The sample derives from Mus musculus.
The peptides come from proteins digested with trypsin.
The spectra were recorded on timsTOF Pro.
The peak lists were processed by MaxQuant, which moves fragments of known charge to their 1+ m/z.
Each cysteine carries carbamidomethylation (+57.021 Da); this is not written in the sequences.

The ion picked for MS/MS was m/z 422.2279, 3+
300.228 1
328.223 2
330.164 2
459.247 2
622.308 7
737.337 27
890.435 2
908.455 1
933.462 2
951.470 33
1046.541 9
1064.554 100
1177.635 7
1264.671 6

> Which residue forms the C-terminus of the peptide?
R, that is, arginine.

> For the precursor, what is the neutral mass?
Evaluating 3 × (m/z − 1.00728) gives 1263.662 Da.

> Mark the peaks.
  459.247 y3
  622.308 y4
  737.337 y5
  951.470 y6
  1064.554 y7
  1177.635 y8
  933.462 y6-H2O
  1046.541 y7-H2O
  1264.671 precursor
  300.228 IK[hydroxyisobutyryl]-CO internal
  328.223 IK[hydroxyisobutyryl] internal
  330.164 K[hydroxyisobutyryl]D internal

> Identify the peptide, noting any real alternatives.
SIIK[hydroxyisobutyryl]DYFHR
Certainty: 90%

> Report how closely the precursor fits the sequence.
Calc. m/z 422.2277, error +0.6 ppm.

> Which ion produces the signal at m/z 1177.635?
The annotation at m/z 1177.635 is y8, which stands for the last 8 residues (IIKDYFHR), charge 1+.

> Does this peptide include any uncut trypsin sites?
Count: 0.

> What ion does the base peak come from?
The peak at m/z 1064.554 is the ion y7, which here means the last 7 residues (IKDYFHR), charge 1+.